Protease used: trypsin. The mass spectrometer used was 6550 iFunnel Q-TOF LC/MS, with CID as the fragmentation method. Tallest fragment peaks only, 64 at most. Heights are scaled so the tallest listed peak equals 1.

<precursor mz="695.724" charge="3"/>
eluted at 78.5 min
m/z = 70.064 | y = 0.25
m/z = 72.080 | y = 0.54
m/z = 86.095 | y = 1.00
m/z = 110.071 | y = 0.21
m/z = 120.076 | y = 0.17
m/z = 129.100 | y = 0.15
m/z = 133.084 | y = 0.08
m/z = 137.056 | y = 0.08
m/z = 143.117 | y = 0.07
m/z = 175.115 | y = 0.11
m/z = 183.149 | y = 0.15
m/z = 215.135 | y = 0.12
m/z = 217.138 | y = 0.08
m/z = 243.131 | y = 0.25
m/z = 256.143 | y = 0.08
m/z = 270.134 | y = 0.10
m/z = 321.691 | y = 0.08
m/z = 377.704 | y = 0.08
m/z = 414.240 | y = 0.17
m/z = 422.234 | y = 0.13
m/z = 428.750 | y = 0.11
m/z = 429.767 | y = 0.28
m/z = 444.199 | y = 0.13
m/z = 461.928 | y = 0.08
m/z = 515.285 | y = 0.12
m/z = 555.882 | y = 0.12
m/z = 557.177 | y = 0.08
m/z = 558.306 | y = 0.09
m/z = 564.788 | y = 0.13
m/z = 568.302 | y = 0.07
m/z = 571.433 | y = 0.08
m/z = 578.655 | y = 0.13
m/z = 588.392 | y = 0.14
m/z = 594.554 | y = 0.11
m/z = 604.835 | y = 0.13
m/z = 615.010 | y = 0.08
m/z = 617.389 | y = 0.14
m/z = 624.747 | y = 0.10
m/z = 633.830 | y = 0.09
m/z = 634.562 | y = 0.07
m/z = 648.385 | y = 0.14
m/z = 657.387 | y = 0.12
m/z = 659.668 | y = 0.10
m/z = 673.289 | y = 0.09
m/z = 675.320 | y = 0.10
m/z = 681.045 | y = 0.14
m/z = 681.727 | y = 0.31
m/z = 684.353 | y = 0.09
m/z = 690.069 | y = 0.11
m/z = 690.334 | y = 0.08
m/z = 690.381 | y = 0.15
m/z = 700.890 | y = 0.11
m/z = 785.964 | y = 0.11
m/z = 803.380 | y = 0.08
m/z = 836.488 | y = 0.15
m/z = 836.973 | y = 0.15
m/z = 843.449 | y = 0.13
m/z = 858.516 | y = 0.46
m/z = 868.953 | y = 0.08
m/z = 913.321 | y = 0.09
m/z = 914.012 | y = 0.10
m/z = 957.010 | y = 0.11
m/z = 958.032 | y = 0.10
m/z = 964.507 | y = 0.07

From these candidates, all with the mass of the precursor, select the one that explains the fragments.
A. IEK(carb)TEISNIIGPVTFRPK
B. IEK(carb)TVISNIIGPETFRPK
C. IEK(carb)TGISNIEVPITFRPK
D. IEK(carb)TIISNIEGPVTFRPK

Choice C (IEK(carb)TGISNIEVPITFRPK). Number of matched b and y ions: 7 for A, 7 for B, 12 for C and 7 for D.

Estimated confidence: 85%
Fragment annotation: 70.064 is immonium P; 72.080 is immonium V; 86.095 is immonium L/I; 215.135 is a2; 243.131 is b2; 377.704 is b7-H2O++; 414.240 is b3; 429.767 is y7++; 515.285 is b4; 564.788 is b10++; 648.385 is y5; 657.387 is y11++; 700.890 is y12++; 785.964 is y14++; 836.488 is y15++; 843.449 is b15++; 858.516 is y7